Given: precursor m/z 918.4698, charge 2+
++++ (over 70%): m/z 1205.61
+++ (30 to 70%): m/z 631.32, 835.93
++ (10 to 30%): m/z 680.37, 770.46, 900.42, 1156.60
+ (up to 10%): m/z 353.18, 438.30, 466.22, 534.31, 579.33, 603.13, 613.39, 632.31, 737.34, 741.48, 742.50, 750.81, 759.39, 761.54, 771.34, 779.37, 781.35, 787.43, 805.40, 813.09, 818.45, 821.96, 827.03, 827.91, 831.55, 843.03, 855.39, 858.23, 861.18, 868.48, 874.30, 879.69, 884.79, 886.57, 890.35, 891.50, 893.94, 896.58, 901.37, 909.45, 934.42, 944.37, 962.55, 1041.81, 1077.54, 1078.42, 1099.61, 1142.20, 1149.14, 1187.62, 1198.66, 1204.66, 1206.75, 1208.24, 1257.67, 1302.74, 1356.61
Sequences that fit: {"[TMT6plex]-YSVTGPGADQPPTGIF": 0.99}
Monoisotopic mass: 1834.9304 Da; Mass error: -2.9 ppm; Protein's organism: Rattus norvegicus; Residues whose order the peaks leave open: Y1-V3, P6-G7, P12-F16
Identified fragments: [(534.31, "y5"), (579.33, "b3"), (613.39, "y6-H2O"), (631.32, "y6"), (632.31, "y6 iso1"), (680.37, "b4"), (737.34, "b5"), (759.39, "y7"), (891.50, "b7"), (909.45, "parent-H2O++"), (962.55, "b8"), (1077.54, "b9"), (1078.42, "b9 iso1"), (1099.61, "y11"), (1156.60, "y12"), (1187.62, "b10-H2O"), (1205.61, "b10"), (1206.75, "b10 iso1"), (1257.67, "y13"), (1302.74, "b11")]

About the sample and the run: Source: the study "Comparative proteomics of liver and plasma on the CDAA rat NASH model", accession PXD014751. Species of origin: Rattus norvegicus. Sample conditions: strain: Han Wistar (RjHan:WI); time: 12 weeks on diet; diet: CDAA and CSAA animals mixed in one TMT plex. The enzyme used for digestion was trypsin. How were the spectra acquired? On Orbitrap Fusion Lumos, using CID. Fragments were measured at unit resolution, so match them within 0.5 m/z.